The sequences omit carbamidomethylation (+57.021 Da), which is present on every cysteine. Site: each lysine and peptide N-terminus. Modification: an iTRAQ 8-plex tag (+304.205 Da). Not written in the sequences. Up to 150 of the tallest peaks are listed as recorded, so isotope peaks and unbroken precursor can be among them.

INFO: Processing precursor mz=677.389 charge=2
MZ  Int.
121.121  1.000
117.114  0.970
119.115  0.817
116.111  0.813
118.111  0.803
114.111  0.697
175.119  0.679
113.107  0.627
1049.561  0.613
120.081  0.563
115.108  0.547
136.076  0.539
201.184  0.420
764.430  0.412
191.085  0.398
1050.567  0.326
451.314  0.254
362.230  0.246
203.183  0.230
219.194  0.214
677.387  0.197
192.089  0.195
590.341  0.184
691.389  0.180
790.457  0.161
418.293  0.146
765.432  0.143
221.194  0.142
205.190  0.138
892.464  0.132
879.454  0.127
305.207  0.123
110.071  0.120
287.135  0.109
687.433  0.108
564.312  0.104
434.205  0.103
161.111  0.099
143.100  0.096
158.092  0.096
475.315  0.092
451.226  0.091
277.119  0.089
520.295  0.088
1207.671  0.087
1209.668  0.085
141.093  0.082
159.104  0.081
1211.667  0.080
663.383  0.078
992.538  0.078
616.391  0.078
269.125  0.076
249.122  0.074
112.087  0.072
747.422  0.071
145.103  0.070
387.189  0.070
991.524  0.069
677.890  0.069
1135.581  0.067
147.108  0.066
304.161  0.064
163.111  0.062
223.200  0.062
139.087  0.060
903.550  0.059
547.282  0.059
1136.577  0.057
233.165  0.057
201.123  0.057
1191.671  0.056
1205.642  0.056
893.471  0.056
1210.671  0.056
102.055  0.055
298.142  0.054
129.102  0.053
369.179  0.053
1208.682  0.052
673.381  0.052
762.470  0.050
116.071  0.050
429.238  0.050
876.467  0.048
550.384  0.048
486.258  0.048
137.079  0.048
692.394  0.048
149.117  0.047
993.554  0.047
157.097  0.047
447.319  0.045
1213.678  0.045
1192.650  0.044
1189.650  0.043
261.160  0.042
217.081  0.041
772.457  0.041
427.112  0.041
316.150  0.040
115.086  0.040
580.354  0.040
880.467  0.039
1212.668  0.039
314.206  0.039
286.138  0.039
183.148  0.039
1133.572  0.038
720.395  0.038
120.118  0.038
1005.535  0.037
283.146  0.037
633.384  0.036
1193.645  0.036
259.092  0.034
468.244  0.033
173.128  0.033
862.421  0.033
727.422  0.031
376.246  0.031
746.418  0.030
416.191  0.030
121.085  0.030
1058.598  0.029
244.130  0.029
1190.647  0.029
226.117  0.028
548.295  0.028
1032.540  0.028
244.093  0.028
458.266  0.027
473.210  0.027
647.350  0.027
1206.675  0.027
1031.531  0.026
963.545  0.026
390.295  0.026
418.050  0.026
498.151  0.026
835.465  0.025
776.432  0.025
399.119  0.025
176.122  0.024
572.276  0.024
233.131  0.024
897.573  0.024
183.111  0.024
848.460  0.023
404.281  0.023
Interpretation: GIDTVLFER
Confidence: high, 99%
Other candidates: none in contention
Monoisotopic mass: 1352.7607 Da
Matched intensity: 53%
Bonds covered: 8 of 8
Protein's organism: Phaeodactylum tricornutum
Neutral mass: 1352.763 Da
Peak identities: y1 at 175.12, y2 at 304.16, y3 at 451.23, y4 at 564.31, y5 at 663.38, y6 at 764.43, y7 at 879.45, y8 at 992.54, b1 at 362.23, b2 at 475.32, b3 at 590.34, b4 at 691.39, b5 at 790.46, b6 at 903.55, y1-NH3 at 158.09, y2-NH3 at 287.14, y3-NH3 at 434.21, y4-NH3 at 547.28, y6-H2O at 746.42, y7-NH3 at 862.42, b4-H2O at 673.38, b5-H2O at 772.46, a2 at 447.32, precursor++ at 677.39, int TVL at 314.21, int DTV at 316.15, Imm-E at 102.06, Imm-R-NH3 at 112.09, reporter ion at 113.11, reporter ion at 114.11, reporter ion at 115.11, reporter ion at 116.11, reporter ion at 117.11, reporter ion at 118.11, reporter ion at 119.12, reporter ion at 120.12, reporter ion at 121.12, y1 M+1 at 176.12, precursor++ M+1 at 677.89, b4 M+1 at 692.39, y6 M+1 at 765.43

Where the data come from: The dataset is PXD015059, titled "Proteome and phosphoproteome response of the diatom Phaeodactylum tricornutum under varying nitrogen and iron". The biological material was derived from Phaeodactylum tricornutum. Sample conditions: material: cells. Cleaved with trypsin. Source instrument: LTQ Orbitrap Velos.